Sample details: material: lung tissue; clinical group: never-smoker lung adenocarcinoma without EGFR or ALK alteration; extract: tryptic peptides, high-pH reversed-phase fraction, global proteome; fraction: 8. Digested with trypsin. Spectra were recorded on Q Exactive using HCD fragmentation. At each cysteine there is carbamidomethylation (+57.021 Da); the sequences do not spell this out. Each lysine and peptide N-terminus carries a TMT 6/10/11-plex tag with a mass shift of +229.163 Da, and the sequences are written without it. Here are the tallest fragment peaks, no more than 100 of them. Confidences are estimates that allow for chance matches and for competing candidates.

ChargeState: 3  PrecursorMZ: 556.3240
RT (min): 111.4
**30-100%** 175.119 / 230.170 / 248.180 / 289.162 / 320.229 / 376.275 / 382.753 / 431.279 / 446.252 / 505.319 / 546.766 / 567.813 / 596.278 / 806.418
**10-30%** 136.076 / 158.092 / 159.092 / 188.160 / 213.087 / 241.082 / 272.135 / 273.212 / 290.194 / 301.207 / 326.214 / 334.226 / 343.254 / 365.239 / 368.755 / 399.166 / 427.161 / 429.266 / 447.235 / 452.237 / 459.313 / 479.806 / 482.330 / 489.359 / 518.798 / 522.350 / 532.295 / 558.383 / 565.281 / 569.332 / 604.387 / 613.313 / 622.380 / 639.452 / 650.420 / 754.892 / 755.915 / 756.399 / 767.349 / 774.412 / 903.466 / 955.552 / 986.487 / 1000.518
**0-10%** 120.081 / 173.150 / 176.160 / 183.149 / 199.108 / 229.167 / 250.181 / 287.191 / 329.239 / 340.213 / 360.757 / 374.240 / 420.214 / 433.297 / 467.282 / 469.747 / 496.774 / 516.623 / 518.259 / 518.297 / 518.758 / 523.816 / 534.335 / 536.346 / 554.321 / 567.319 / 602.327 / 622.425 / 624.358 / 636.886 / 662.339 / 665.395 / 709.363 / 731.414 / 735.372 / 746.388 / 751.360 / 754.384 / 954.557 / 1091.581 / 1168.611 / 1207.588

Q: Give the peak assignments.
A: 175.119: y1, 596.278: y6, 709.363: y7, 806.418: y8, 903.466: y9, 452.237: y9 2+, 1000.518: y10, 1168.611: y12, 343.254: b1, 250.181: b2 2+, 334.226: b4 2+, 382.753: b5 2+, 431.279: b6 2+, 479.806: b7 2+, 536.346: b8 2+, 636.886: b11 2+, 665.395: b12 2+, 158.092: y1-NH3, 482.330: b2-NH3, 290.194: b3-NH3 2+, 650.420: b4-NH3, 374.240: b5-NH3 2+, 136.076: Y immonium, 230.170: cleaved tag

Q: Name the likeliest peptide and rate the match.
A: LRPAPPPISGGGYR
Confidence: very strong, 99%

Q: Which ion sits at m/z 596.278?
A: The ion y6 gives the peak at m/z 596.278; it corresponds to the last 6 residues (SGGGYR), charge 1+.